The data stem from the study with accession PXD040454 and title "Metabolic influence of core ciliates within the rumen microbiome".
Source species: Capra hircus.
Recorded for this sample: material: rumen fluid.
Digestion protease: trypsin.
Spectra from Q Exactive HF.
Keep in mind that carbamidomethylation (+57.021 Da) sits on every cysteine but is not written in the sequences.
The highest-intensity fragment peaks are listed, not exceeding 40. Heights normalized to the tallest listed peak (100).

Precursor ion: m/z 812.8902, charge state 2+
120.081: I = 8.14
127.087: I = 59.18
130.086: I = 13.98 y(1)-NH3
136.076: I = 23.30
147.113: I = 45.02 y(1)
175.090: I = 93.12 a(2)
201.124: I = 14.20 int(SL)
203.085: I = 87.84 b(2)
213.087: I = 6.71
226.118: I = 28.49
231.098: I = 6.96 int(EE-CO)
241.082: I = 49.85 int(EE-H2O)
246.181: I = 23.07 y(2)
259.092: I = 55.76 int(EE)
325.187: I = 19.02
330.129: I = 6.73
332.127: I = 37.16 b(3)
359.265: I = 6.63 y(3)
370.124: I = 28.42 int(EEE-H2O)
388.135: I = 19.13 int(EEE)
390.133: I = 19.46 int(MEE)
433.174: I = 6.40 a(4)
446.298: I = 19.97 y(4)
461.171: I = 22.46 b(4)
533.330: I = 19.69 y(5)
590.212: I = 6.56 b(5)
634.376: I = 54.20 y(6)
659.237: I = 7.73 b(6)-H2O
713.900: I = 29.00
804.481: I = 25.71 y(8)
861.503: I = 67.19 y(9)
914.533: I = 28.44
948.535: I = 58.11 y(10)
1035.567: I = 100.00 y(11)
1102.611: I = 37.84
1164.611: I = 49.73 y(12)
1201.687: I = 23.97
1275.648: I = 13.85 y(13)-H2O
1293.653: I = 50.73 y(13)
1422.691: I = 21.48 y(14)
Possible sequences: {"AMEEESSGGITSSLVK": 0.99}
Mods: none
Share of listed intensity explained: 79%
Bond coverage: 13 of 15
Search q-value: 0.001
Measured neutral mass: 1623.766 Da
Termini: one end was not made by the enzyme
Order not shown by the fragments: A1-M2, G9-I10